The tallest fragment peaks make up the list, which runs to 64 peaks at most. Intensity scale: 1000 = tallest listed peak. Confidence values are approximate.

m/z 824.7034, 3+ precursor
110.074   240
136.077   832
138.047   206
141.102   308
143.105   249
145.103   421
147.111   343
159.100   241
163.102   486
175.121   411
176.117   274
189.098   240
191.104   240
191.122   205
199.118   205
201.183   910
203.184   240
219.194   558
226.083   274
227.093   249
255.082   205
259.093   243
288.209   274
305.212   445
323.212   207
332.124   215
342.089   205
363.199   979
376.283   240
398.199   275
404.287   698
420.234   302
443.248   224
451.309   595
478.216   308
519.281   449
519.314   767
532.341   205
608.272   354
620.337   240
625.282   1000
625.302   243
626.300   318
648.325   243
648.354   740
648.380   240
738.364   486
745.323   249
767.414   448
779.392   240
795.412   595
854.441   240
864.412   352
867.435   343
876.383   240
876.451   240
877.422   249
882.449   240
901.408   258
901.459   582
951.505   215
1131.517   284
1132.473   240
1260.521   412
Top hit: [+304.2054]-VDEFSSENEDDYIFDSTR (confidence 99%)
Chemical formula: C99[13C]7H154N25[15N]O42
Calculated monoisotopic mass: 2471.0919 Da
Explained intensity: 34%
Backbone bonds with an ion: 12 of 17
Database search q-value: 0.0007
Labelled peaks: 136.077: imm. Y; 175.121: y1; 363.199: y3; 376.283: a1; 404.287: b1; 519.314: b2; 608.272: y5-NH3; 625.302: y5; 648.354: b3; 738.364: y6; 795.412: b4; 882.449: b5; 901.459: y7; 1131.517: y9; 1260.521: y10

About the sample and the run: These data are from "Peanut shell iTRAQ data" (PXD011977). The sample material stems from Arachis hypogaea. Recorded for this sample: run type: fraction series; material: shell; extract: high-pH reversed-phase peptide fraction; itraq channels: mixed treatment conditions. Enzymatic digestion was performed using trypsin. Recorded on TripleTOF 5600.